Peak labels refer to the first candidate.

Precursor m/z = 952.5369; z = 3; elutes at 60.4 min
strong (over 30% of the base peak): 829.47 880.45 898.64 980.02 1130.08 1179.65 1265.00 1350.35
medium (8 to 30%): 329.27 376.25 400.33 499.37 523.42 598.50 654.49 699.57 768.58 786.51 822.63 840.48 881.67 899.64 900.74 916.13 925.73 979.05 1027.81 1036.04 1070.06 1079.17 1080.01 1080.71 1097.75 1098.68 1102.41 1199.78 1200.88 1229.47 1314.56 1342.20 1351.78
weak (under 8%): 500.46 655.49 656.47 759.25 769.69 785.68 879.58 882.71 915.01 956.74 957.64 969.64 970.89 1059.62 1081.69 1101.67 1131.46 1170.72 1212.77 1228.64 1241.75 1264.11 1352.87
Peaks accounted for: 376.25 y1 +K[TMT6plex], 523.42 y2 +F, 654.49 y3 +M, 898.64 y5 +PF, 969.64 y6 +A, 1097.75 y7 +Q, 1212.77 y8 +D, 785.68 y9++ +K[TMT6plex], 915.01 y12++ +GDS, 979.05 y14++ +GA, 1036.04 y15++ +I, 1079.17 y16++ +S, 1130.08 y17++ +T, 1228.64 y19++ +VV, 1264.11 y20++ +A, 329.27 b1 +[TMT6plex]-V, 400.33 b2 +A, 499.37 b3 +V, 598.50 b4 +V, 699.57 b5 +T, 956.74 b8 +SIG, 1199.78 b11 +AGD, 822.63 b13++ +SK[TMT6plex], 880.45 b14++ +D, 980.02 b16++ +QA, 1101.67 b18++ +PF, 1080.71 y7-NH3, 768.58 b6-H2O, 786.51 b6 or y18+++, 500.46 b3 isotope, 769.69 b6-H2O isotope, 1081.69 y7-NH3 isotope, 1098.68 y7 isotope, 1200.88 b11 isotope
Putative IDs:
#1 [TMT6plex]-VAVVTSIGAGDSK[TMT6plex]DQAPFMFK[TMT6plex], firm, 99%
Modified residues: a TMT 6/10/11-plex tag on the N-terminus, a TMT 6/10/11-plex tag on K13 and a TMT 6/10/11-plex tag on K21 | Chemical formula: C121[13C]12H214N27[15N]3O36S | Monoisotopic mass: 2854.5871 Da | Error: +0.6 ppm | Share of listed intensity explained: 51% | Bond coverage: 18 of 20 | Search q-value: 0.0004 | Precursor neutral mass: 2854.589 Da | Order not fixed by the main ion series: G10-D11, P17-F18

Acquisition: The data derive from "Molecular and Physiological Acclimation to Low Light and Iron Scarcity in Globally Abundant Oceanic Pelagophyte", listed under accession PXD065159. Species of origin: Pelagomonas calceolata. Sample details: strain: CCMP1756; material: cells; medium: Aquil synthetic seawater; mixed conditions: iron replete, deplete and resupply at high and low light, day and night, plus pooled reference; fraction: 9. Enzyme: trypsin. Note that the data were acquired on LTQ Orbitrap Velos with CID fragmentation. Low-resolution MS/MS; allow 0.5 m/z on fragment masses.